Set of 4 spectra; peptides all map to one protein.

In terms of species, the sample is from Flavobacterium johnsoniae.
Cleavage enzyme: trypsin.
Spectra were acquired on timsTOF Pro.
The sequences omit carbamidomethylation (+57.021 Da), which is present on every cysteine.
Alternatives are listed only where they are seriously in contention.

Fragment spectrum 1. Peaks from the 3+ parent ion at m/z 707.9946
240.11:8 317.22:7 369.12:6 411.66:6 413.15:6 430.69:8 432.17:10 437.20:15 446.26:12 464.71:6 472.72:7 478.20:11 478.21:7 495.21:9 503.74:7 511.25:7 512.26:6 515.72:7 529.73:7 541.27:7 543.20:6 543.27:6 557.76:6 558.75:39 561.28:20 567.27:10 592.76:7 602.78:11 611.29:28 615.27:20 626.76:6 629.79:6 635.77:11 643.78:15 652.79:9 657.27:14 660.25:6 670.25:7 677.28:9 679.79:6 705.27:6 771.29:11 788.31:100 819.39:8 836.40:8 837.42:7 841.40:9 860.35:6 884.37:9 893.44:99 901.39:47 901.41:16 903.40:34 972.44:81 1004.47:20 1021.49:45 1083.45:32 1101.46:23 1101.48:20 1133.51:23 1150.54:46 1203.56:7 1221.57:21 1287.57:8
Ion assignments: {"317.22": "y3", "446.26": "y4", "561.28": "y5", "893.44": "y8", "1021.49": "y9", "511.25": "y9 2+", "1150.54": "y10", "1221.57": "y11", "611.29": "y11 2+", "432.17": "b3", "660.25": "b5", "788.31": "b6", "901.39": "b7", "972.44": "b8", "1101.48": "b9", "615.27": "b10 2+", "643.78": "b11 2+", "543.27": "y5-H2O", "819.39": "y7-NH3", "1004.47": "y9-NH3", "1133.51": "y10-NH3", "1203.56": "y11-H2O", "602.78": "y11-NH3 2+", "771.29": "b6-NH3", "884.37": "b7-NH3", "478.21": "b8-NH3 2+"}
Suggested sequence: MYHNNQLAEQGQFDEGLK (99%)

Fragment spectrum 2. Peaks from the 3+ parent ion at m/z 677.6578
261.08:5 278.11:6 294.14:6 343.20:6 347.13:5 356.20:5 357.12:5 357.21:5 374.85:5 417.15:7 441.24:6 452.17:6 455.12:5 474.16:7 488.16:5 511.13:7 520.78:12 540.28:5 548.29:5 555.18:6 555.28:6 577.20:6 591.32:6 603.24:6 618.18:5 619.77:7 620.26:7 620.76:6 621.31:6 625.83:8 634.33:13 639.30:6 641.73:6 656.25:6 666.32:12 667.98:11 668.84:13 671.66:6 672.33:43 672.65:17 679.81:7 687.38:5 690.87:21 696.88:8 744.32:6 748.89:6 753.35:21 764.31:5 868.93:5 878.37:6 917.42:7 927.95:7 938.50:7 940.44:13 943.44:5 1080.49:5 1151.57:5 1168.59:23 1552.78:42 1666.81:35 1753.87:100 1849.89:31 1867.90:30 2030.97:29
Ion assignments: {"441.24": "y7 2+", "938.50": "y8", "1168.59": "y10", "634.33": "y11 2+", "690.87": "y12 2+", "1552.78": "y14", "1666.81": "y15", "1753.87": "y16", "1867.90": "y17", "278.11": "b2", "764.31": "b7", "357.21": "y3-H2O", "1151.57": "y10-NH3", "625.83": "y11-NH3 2+", "868.93": "y16-NH3 2+", "1849.89": "y17-H2O", "261.08": "b2-NH3", "347.13": "b3-H2O", "671.66": "prec-H2O 3+", "2030.97": "prec"}
Suggested sequence: YNSNGDLVETGKYSQDLK (99%)

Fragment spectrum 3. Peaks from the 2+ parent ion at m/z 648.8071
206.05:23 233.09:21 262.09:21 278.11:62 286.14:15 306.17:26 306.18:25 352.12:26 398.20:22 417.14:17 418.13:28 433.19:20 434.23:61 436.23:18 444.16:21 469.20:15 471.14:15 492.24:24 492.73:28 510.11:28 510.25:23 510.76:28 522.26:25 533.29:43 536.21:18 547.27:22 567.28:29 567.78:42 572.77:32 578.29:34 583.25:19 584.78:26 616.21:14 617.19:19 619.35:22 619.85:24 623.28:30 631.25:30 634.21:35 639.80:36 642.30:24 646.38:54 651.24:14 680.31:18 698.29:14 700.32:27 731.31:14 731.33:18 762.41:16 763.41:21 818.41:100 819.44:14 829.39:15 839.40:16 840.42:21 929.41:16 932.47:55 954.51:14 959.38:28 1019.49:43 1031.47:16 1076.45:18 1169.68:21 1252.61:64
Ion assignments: {"434.23": "y4", "533.29": "y5", "646.38": "y6", "818.41": "y8", "932.47": "y9", "1019.49": "y10", "510.25": "y10 2+", "567.28": "y11 2+", "278.11": "b2", "536.21": "b5", "651.24": "b6", "634.21": "b6-NH3", "1076.45": "b10-NH3", "639.80": "prec-H2O 2+", "286.14": "internal GDL"}
Suggested sequence: YNSNGDLVETGK (99%)

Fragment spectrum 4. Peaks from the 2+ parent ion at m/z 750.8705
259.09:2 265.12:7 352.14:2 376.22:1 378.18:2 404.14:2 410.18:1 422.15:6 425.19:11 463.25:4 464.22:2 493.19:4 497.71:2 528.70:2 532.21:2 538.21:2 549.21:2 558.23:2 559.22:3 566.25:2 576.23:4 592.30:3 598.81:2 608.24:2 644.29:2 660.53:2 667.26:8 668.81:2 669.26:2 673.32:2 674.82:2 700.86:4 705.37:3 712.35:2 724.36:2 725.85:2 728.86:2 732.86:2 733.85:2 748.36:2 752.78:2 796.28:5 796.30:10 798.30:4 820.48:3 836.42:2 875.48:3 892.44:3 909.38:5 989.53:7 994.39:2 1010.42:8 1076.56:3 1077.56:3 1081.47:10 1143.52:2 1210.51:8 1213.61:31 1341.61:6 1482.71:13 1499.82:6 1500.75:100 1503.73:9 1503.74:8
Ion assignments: {"376.22": "y3", "463.25": "y4", "592.30": "y5", "705.37": "y6", "875.48": "y8", "989.53": "y9", "1076.56": "y10", "1213.61": "y11", "425.19": "b3", "598.81": "y11-NH3 2+", "892.44": "b8-NH3", "668.81": "b12-H2O 2+", "1500.75": "prec", "1077.56": "y10 iso1"}
Suggested sequence: TWHSNGIIESTQK (90%)
Probably mixed in: EYEATLEECCAK (2+), giving y3 378.18, b3 422.15, b4 493.19, y5 667.26, y7 909.38, y9 1081.47, y10 1210.51

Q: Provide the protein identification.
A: MORN repeat protein (Fjoh_0610, A5FMC4).

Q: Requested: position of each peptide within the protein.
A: MYHNNQLAEQGQFDEGLK (81-98), TWHSNGIIESTQK (104-116), YNSNGDLVETGK (129-140), YNSNGDLVETGKYSQDLK (129-146).

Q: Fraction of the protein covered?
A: 19% of the protein: 49 of 262 residues.